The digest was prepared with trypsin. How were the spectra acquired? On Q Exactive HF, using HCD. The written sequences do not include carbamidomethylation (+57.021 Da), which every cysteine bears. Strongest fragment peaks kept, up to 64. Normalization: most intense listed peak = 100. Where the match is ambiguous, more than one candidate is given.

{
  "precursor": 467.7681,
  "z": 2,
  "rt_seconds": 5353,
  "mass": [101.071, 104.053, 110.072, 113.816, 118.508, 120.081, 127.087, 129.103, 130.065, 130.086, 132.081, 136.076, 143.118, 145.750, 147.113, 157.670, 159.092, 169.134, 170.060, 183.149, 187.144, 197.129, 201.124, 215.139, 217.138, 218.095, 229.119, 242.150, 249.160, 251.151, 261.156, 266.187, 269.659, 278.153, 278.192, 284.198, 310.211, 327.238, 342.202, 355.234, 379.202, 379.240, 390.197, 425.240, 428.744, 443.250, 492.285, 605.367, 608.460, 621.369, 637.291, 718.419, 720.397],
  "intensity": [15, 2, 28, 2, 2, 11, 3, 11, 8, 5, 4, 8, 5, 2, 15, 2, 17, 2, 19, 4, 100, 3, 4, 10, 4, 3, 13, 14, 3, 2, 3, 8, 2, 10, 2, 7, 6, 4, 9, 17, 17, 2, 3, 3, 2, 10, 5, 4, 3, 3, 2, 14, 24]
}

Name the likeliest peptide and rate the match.
TLDLLTMK [almost certain]

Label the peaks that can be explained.
104.053 = M immonium; 129.103 = y1-H2O; 130.086 = y1-NH3; 147.113 = y1; 187.144 = a2; 197.129 = b2-H2O; 201.124 = int. LD-CO; 215.139 = b2; 229.119 = int. LD; 278.153 = y2; 342.202 = int. LDL; 379.202 = y3; 425.240 = b4-H2O; 443.250 = b4; 492.285 = y4; 605.367 = y5; 720.397 = y6

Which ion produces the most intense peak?
Peak at m/z 187.144, assigned a2: the first 2 residues (TL), charge 1+, minus CO.